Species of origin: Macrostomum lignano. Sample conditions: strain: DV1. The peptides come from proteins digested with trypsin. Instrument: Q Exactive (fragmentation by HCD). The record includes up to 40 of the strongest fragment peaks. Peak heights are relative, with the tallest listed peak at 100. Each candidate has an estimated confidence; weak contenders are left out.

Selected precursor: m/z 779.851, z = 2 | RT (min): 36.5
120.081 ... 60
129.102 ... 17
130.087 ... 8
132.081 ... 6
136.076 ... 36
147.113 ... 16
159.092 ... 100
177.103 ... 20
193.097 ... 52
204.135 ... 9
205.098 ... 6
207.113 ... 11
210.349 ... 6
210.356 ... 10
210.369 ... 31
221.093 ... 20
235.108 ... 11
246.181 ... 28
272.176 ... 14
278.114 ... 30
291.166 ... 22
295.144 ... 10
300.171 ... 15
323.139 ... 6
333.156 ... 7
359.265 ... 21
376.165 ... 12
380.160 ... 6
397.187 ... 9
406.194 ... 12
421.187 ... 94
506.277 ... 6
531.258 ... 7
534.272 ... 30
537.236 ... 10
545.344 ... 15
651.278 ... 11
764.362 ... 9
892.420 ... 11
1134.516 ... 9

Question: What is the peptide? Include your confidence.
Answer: GYGFGGGAGALNMDSGK
Conf.: confident, 99%

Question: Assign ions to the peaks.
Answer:
mz,ion
120.081,imm(F)
129.102,y1-H2O
130.087,y1-NH3
136.076,imm(Y)
147.113,y1
193.097,a2
204.135,y2
221.093,b2
278.114,b3
291.166,y3
406.194,y4
537.236,y5
651.278,y6
764.362,y7
892.420,y9
1134.516,y13